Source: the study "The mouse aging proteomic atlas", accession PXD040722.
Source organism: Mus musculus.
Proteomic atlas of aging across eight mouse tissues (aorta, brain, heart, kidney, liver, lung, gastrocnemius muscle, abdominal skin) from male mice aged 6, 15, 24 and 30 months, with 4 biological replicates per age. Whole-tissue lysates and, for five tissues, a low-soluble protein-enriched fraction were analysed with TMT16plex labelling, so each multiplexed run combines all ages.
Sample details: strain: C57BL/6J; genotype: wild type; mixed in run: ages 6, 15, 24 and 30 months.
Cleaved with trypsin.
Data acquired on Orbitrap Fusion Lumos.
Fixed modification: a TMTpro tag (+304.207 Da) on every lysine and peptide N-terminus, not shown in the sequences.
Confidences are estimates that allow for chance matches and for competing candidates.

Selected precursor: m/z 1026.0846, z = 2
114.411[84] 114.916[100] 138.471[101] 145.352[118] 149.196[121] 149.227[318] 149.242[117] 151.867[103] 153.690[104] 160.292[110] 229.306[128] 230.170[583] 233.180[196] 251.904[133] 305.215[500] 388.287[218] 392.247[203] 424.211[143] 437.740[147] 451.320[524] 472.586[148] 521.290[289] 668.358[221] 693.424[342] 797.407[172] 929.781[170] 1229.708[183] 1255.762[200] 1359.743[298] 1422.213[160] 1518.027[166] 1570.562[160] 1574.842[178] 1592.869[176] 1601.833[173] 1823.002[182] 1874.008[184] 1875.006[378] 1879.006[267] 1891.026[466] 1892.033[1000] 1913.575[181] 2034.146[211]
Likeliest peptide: SEFEKENQK
P(correct): 0.99
Calculated mass: 2050.1517 Da; Explained intensity: 24%; Bond coverage: 7 of 8; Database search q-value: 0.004; Protein match: Early endosome antigen 1 (Eea1, Q8BL66); Location: 874-882; Taxon: Mus musculus; Order taken from the database: N7-Q8
Fragment matches: 305.215 whole tag, 392.247 b1, 451.320 y1, 521.290 b2, 668.358 b3, 693.424 y3, 797.407 b4, 1229.708 b5